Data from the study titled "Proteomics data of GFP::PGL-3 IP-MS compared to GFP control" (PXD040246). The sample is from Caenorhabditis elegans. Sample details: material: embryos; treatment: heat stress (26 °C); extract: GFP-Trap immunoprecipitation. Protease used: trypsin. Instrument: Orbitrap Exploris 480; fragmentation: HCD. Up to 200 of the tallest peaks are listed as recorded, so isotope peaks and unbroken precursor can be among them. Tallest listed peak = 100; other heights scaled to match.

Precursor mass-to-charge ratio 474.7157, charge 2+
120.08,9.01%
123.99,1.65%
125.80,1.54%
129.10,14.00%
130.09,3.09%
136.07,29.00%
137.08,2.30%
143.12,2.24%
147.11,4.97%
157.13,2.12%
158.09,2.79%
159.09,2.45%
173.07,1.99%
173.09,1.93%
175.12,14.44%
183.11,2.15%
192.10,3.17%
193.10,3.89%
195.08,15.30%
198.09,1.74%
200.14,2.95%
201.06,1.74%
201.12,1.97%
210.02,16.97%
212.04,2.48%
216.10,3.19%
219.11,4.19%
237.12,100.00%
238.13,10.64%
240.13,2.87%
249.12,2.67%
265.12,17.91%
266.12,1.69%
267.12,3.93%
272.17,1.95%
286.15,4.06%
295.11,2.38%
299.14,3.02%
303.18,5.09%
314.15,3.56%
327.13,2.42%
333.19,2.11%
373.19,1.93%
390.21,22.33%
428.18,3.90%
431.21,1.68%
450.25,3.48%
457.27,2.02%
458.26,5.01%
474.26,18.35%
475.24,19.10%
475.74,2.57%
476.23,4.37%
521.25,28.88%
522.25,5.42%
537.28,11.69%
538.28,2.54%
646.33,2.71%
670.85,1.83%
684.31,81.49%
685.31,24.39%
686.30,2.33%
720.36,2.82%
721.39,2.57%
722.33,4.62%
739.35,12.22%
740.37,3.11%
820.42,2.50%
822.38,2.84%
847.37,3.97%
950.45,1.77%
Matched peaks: 175.12 y1, 303.18 y3, 390.21 y4, 521.25 y5, 684.31 y6, 847.37 y7, 265.12 b2, 428.18 b3, 158.09 y1-NH3, 286.15 y3-NH3, 373.19 y4-NH3, 237.12 a2, 198.09 internal SAG-H2O, 216.10 internal SAG, 267.12 internal YM-CO, 295.11 internal YM, 299.14 internal YY-CO, 327.13 internal YY, 136.07 immonium Y, 137.08 immonium Y isotope, 238.13 a2 isotope, 266.12 b2 isotope, 522.25 y5 isotope, 685.31 y6 isotope
Suggested sequence: TYYMSAGR (prob. 99%)
Mass error: -0.3 ppm; Intensity explained: 63%; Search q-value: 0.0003; Protein: Pyruvate dehydrogenase E1 component subunit beta, mitochondrial (pdhb-1, O44451); Taxon: Caenorhabditis elegans